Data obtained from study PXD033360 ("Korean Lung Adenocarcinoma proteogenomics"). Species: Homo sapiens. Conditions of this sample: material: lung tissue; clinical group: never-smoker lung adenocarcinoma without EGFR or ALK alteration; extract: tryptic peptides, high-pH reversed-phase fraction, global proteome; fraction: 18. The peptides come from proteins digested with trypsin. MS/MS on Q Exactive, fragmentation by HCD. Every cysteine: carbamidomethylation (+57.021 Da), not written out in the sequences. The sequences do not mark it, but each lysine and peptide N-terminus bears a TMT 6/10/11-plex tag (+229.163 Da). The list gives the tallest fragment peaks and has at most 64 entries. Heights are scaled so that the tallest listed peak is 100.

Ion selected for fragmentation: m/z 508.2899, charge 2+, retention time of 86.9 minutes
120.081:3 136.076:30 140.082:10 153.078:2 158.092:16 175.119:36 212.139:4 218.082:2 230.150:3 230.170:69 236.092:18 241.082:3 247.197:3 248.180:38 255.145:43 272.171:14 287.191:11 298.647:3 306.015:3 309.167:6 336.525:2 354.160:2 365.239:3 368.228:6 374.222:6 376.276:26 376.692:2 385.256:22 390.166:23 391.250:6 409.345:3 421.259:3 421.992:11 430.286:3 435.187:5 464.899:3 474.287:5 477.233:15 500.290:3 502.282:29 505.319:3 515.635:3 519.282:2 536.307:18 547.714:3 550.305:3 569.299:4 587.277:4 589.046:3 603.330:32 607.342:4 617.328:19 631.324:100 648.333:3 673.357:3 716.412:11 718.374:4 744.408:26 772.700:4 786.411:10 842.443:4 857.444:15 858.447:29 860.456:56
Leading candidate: GSQELPR, 90%; or GSQEIPR, 5%
Modified residues: only the fixed ones; Elemental formula: C40[13C]4H75N12[15N]O14; Calculated mass: 1014.5661 Da; Bond coverage: 6 of 6; Neutral mass: 1014.565 Da; Residues whose order the peaks leave open: none
Fragment assignments, assuming the first:
120.081 3 ?
136.076 30 ?
140.082 10 ?
153.078 2 ?
158.092 16 y1-NH3
175.119 36 y1
212.139 4 ?
218.082 2 ?
230.150 3 ?
230.170 69 cleaved tag
236.092 18 ?
241.082 3 ?
247.197 3 ?
248.180 38 ?
255.145 43 y2-NH3
272.171 14 y2
287.191 11 b1
298.647 3 ?
306.015 3 ?
309.167 6 ?
336.525 2 ?
354.160 2 ?
365.239 3 ?
368.228 6 y3-NH3
374.222 6 b2
376.276 26 ?
376.692 2 ?
385.256 22 y3
390.166 23 ?
391.250 6 ?
409.345 3 ?
421.259 3 ?
421.992 11 ?
430.286 3 ?
435.187 5 ?
464.899 3 ?
474.287 5 a3
477.233 15 ?
500.290 3 ?
502.282 29 b3
505.319 3 ?
515.635 3 ?
519.282 2 ?
536.307 18 ?
547.714 3 ?
550.305 3 ?
569.299 4 ?
587.277 4 ?
589.046 3 ?
603.330 32 a4
607.342 4 ?
617.328 19 ?
631.324 100 b4
648.333 3 ?
673.357 3 ?
716.412 11 a5
718.374 4 ?
744.408 26 b5
772.700 4 ?
786.411 10 ?
842.443 4 ?
857.444 15 ?
858.447 29 ?
860.456 56 ?